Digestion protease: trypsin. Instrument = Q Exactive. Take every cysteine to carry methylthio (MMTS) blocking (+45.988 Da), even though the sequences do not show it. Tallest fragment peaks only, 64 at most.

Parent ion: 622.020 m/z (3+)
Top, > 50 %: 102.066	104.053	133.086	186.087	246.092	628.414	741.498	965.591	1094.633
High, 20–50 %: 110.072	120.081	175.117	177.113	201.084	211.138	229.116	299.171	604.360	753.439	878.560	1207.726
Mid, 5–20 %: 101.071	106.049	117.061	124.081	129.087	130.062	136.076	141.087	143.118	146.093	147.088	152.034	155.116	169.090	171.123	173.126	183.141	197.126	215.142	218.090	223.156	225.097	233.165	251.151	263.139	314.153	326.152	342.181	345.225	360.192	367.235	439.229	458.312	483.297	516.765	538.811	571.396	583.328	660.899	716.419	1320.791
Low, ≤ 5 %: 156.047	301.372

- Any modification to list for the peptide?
  No modifications to list.

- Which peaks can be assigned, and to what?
  175.12 y(1), 345.23 y(3), 458.31 y(4), 571.40 y(5), 628.41 y(6), 741.50 y(7), 878.56 y(8), 965.59 y(9), 483.30 y(9)(2+), 1094.63 y(10), 1207.73 y(11), 604.36 y(11)(2+), 1320.79 y(12), 660.90 y(12)(2+), 753.44 y(14)(2+), 246.09 b(2), 538.81 y(10)-H2O(2+), 716.42 y(13)-NH3(2+), 186.09 int(GQ), 223.16 int(HL-CO), 225.10 int(SH), 251.15 int(HL), 299.17 int(IGQ), 101.07 immonium Q, 104.05 immonium M, 110.07 immonium H

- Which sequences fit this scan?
  MNIGQILESHLGLIGLR
Confidence: 0.99

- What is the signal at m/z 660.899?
  Ion: y(12)(2+). m/z: 660.899. Corresponds to the last 12 residues (ILESHLGLIGLR), charge 2+.

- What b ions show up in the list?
  b2.

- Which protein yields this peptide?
  DNA-directed RNA polymerase subunit beta (rpoB, A8FKR3), residues 1133 to 1149.